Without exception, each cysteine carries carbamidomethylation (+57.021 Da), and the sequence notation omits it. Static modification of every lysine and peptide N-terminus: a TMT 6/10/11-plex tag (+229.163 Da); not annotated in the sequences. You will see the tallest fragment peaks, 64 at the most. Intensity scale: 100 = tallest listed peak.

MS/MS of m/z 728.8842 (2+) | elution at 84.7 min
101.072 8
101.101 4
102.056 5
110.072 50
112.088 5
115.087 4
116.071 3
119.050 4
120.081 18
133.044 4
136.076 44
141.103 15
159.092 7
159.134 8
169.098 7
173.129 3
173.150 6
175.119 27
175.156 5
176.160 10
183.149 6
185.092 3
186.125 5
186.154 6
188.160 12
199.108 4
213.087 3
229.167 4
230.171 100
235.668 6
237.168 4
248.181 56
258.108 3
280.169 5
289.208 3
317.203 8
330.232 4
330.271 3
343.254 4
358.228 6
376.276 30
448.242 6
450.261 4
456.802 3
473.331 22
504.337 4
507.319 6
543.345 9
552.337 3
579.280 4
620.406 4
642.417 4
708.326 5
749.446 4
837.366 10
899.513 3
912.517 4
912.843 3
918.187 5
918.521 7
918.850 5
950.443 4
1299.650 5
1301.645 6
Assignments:
376.276,y1
507.319,y2
620.406,y3
749.446,y4
317.203,b1
448.242,b2
579.280,b3
708.326,b4
837.366,b5
950.443,b6
289.208,a1
102.056,imm(E)
230.171,tag ion
First choice: SMMEEIMK
Certainty: 90%
Monoisotopic mass: 1455.7541 Da; Mass error: -0.2 ppm; Bond coverage: 7 of 7; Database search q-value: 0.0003; From protein: Fibrinogen gamma-B chain (FGG, P12799); Order not fixed by the main ion series: none

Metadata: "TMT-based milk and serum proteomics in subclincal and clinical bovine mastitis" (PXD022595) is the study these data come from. The sample originates from Bos taurus. Sample details: material: serum. Digested with trypsin. Data acquired on Q Exactive.